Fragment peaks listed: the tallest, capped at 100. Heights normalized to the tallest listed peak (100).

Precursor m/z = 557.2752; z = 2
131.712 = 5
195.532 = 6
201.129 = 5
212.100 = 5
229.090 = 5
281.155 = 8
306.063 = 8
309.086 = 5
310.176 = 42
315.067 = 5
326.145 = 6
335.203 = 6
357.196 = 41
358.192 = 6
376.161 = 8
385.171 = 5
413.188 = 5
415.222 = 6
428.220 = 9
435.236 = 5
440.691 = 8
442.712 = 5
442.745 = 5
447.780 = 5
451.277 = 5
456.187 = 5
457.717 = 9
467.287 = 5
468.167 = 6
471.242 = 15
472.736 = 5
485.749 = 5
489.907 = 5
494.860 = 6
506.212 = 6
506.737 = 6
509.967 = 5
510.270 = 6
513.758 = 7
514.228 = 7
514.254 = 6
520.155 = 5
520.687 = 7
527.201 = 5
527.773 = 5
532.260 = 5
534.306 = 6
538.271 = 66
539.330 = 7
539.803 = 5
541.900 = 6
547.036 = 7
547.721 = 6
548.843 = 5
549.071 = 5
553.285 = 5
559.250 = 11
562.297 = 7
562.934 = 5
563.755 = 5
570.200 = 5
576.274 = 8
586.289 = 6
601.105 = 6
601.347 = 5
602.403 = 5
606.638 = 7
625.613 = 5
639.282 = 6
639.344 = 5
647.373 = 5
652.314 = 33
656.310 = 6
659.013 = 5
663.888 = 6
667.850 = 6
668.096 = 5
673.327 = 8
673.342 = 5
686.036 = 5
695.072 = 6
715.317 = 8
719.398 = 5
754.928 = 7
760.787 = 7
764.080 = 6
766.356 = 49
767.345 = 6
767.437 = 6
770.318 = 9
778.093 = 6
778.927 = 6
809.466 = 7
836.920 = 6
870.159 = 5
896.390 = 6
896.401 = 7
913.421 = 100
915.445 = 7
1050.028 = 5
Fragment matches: y2 (310.176); int. NNP (326.145); int. PMK (357.196); int. FNN (376.161); int. NPMK (471.242); y8++ (513.758); y4 (538.271); b5-NH3 (559.250); b5 (576.274); y5 (652.314); b6-NH3 (656.310); b6 (673.327); y6 (766.356); y7-NH3 (896.401); y7 (913.421); b8-NH3 (915.445)
Top candidate: SLFNNPMKY
Chance of being right: 99%
Error: +3.0 ppm
Share of listed intensity explained: 46%
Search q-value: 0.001

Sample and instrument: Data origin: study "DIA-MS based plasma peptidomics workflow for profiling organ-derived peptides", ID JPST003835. Species: Mus musculus. The workflow contained no protease digestion step. Acquired on timsTOF HT.